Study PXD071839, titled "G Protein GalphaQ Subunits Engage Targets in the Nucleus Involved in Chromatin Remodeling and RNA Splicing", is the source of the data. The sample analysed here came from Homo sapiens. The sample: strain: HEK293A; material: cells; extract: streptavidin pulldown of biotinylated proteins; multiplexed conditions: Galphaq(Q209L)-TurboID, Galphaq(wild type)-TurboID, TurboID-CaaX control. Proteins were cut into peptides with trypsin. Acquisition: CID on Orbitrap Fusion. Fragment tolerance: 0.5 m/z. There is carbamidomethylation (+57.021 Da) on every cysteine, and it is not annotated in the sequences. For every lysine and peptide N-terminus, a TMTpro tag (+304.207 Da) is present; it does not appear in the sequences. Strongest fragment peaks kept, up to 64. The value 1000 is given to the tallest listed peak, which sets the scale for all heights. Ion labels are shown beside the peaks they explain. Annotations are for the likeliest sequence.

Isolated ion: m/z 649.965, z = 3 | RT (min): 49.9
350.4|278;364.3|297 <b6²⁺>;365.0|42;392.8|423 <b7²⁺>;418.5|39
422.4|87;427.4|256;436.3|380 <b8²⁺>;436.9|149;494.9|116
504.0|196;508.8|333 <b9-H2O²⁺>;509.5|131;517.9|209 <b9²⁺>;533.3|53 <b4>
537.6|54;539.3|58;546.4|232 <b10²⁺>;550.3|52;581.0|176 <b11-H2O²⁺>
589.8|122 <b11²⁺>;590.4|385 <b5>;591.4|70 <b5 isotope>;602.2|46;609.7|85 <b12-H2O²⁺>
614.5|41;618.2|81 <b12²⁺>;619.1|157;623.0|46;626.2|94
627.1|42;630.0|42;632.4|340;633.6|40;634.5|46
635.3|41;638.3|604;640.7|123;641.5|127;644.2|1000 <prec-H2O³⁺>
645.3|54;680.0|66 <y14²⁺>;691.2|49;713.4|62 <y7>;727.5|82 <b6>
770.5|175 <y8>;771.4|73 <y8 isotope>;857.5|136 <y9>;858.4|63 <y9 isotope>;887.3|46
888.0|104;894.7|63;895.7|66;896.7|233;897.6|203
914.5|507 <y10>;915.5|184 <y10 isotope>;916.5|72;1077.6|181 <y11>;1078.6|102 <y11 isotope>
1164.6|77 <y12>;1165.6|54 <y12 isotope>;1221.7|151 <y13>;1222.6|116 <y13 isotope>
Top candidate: GGGGGHGSYGSGSSSGGYR
Probability: 0.99
Modifications: only the fixed ones; Formula: C73[13C]7H119N25[15N]2O30; Monoisotopic mass: 1946.8792 Da; Share of listed intensity explained: 59%; Bond coverage: 9 of 18; From protein: Keratin, type II cytoskeletal 1 (KRT1, P04264); Residues: 570-588; Protein's organism: Homo sapiens; Observed mass: 1946.873 Da